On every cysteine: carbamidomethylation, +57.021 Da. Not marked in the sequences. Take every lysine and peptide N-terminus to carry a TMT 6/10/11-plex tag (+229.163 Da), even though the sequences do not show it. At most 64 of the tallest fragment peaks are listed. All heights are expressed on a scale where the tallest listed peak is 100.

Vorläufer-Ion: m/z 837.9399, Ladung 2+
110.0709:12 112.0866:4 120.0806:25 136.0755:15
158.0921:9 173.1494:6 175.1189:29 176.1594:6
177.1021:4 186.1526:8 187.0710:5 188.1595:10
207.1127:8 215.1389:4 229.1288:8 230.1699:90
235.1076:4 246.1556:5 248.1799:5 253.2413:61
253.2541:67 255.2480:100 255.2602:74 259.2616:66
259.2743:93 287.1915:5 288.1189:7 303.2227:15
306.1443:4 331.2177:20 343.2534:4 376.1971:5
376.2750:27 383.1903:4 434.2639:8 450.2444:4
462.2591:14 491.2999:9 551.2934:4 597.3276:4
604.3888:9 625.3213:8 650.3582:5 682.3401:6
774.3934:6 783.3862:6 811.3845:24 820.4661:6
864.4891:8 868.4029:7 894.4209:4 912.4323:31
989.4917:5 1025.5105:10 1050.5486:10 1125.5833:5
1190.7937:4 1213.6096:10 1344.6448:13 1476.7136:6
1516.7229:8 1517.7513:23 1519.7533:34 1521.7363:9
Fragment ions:
y1 +R: 175.1189
y2 +A: 246.1556
y4 +GF: 450.2444
y5 +T: 551.2934
y6 +V: 650.3582
y8 +TL: 864.4891
y10 +GE: 1050.5486
y11 +Y: 1213.6096
y12 +M: 1344.6448
b1 +T: 331.2177
b2 +M: 462.2591
b3 +Y: 625.3213
b4 +G: 682.3401
b5 +E: 811.3845
b6 +T: 912.4323
b7 +L: 1025.5105
y1-NH3: 158.0921
y2-NH3: 229.1288
y3-NH3: 376.1971
b6-H2O: 894.4209
a1: 303.2227
a2: 434.2639
a3: 597.3276
a5: 783.3862
internal-GET: 288.1189
internal-TGF: 306.1443
R-NH3 immonium: 112.0866
F immonium: 120.0806
Y immonium: 136.0755
whole tag: 230.1699
Rank 1: TMYGETLVTGFAR
Est. probability: 99%
Alternatives: none in contention
Mods: only the fixed ones; Elemental formula: C72[13C]4H120N17[15N]O22S; Theoretical neutral mass: 1673.8650 Da; Precursor error: +0.2 ppm; Intensity explained: 36%; Backbone bonds with an ion: 11 of 12; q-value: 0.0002; Protein's organism: Mytilus galloprovincialis; Neutral mass: 1673.865 Da; Order not fixed by the main ion series: G10-F11

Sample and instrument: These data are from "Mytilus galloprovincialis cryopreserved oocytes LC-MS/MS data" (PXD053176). Organism of origin: Mytilus galloprovincialis. Experimental condition: material: oocytes; multiplexed conditions: seawater control, DMSO 1.5 M, ethylene glycol 1.5 M, each cryoprotectant with flash freezing or monitored slow freezing; fraction: 5. Digest: trypsin. Instrument used: LTQ Orbitrap Elite.